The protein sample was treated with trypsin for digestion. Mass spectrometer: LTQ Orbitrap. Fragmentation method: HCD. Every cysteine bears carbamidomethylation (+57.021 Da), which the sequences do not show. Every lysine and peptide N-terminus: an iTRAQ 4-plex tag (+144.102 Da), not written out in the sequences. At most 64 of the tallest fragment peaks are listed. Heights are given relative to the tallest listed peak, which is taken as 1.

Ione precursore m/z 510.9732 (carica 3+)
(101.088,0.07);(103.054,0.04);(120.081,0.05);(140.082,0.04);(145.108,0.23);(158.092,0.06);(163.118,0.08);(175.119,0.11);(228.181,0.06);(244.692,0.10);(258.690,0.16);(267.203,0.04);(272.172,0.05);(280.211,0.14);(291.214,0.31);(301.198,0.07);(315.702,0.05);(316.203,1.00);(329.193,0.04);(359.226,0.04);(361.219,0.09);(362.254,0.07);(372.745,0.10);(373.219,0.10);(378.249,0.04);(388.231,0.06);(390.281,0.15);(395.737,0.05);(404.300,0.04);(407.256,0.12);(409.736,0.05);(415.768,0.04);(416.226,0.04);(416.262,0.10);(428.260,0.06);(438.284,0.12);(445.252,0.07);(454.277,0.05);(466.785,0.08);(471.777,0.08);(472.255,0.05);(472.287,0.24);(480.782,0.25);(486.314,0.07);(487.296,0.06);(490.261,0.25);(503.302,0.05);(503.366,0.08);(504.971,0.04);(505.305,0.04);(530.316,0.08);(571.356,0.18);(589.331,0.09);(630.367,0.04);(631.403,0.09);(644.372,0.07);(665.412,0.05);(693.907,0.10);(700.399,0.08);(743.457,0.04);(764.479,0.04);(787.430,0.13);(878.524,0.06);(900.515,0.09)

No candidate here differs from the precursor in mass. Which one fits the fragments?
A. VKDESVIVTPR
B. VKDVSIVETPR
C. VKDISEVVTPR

Option: C; peptide: VKDISEVVTPR. Ion types: b and y; matched: 11 for A, 9 for B and 16 for C.

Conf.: 0.99
Matched peaks:
  145.11 tag ion
  158.09 y(1)-NH3
  175.12 y(1)
  258.69 b(2)²⁺
  272.17 y(2)
  316.20 b(3)²⁺
  372.75 b(4)²⁺
  373.22 y(3)
  388.23 int. KD
  407.26 b(5)-H2O²⁺
  416.26 b(5)²⁺
  454.28 y(4)-H2O
  471.78 b(6)-H2O²⁺
  472.29 y(4)
  480.78 b(6)²⁺
  504.97 prec-H2O³⁺
  505.31 prec-H2O³⁺ isotope
  530.32 b(7)²⁺
  571.36 y(5)
  631.40 b(3)
  644.37 y(10)²⁺
  700.40 y(6)
  787.43 y(7)
  900.52 y(8)